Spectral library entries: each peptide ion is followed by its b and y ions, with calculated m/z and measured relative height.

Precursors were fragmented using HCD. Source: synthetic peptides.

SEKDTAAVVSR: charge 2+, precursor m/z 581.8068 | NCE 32
175.119 7 = y1, 217.082 13 = b2, 262.151 8 = y2, 345.177 5 = b3
361.219 13 = y3, 460.204 21 = b4, 460.288 15 = y4, 473.769 83 = y9^2+
531.325 30 = y5, 538.291 6 = y10^2+, 561.251 6 = b5, 602.362 33 = y6
632.289 5 = b6, 703.410 57 = y7, 802.394 3 = b8, 818.437 100 = y8
946.532 27 = y9

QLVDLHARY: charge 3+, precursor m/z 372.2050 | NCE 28
182.081 8 = y1, 242.150 2 = b2, 273.643 98 = y4^2+, 330.185 100 = y5^2+
338.182 7 = y2, 387.698 88 = y6^2+, 409.219 84 = y3, 437.233 92 = y7^2+
467.267 2 = b8^2+, 493.775 7 = y8^2+, 546.278 70 = y4, 659.362 19 = y5
774.389 31 = y6, 873.458 2 = y7

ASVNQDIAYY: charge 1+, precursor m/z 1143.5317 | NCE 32
159.076 9 = b2, 258.145 10 = b3, 345.145 16 = y2, 372.188 50 = b4
416.182 4 = y3, 500.246 45 = b5, 615.273 100 = b6, 728.357 27 = b7
799.394 18 = b8, 962.458 3 = b9

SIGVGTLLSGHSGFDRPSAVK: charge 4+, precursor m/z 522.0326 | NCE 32
147.113 22 = y1, 201.123 43 = b2, 246.181 3 = y2, 258.145 26 = b3
355.189 1 = y10^3+, 357.213 3 = b4, 386.719 1 = y7^2+, 448.893 6 = y13^3+
486.588 7 = y14^3+, 488.764 3 = y9^2+, 501.303 7 = y5, 524.283 8 = y15^3+
532.280 4 = y10^2+, 557.965 7 = y16^3+, 561.293 3 = b17^3+, 576.972 26 = y17^3+
600.810 24 = y11^2+, 609.995 3 = y18^3+, 629.002 6 = y19^3+, 629.320 35 = y12^2+
657.404 8 = y6, 672.836 100 = y13^2+, 729.378 88 = y14^2+, 772.431 3 = y7
785.920 43 = y15^2+, 836.444 14 = y16^2+, 864.955 86 = y17^2+, 976.521 11 = y9
1063.553 15 = y10, 1257.633 3 = y12, 1344.666 4 = y13

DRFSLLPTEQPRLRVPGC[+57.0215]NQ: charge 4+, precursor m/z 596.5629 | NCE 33
147.076 25 = y1, 261.119 2 = y2, 272.135 2 = b2, 366.706 1 = b6^2+
419.204 1 = b3, 506.236 18 = b4, 551.283 17 = y14^3+, 570.653 2 = b14^3+
575.224 4 = y5, 598.819 4 = y10^2+, 619.320 100 = b5, 655.034 2 = b17^3+
662.849 6 = y11^2+, 708.377 9 = b18^3+, 727.370 7 = y12^2+, 732.404 27 = b6
746.392 22 = b19^3+, 777.894 16 = y13^2+, 826.420 93 = y14^2+

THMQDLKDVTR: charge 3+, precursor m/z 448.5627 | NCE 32
175.119 11 = y1, 239.114 46 = b2, 276.167 7 = y2, 309.682 18 = y5^2+
366.224 30 = y6^2+, 370.154 16 = b3, 375.235 29 = y3, 423.738 3 = y7^2+
485.227 1 = b8^2+, 487.767 5 = y8^2+, 490.262 100 = y4, 498.213 4 = b4
553.287 27 = y9^2+, 613.240 30 = b5, 618.357 31 = y5, 621.817 4 = y10^2+
726.324 4 = b6, 731.441 6 = y6, 846.468 13 = y7, 974.527 4 = y8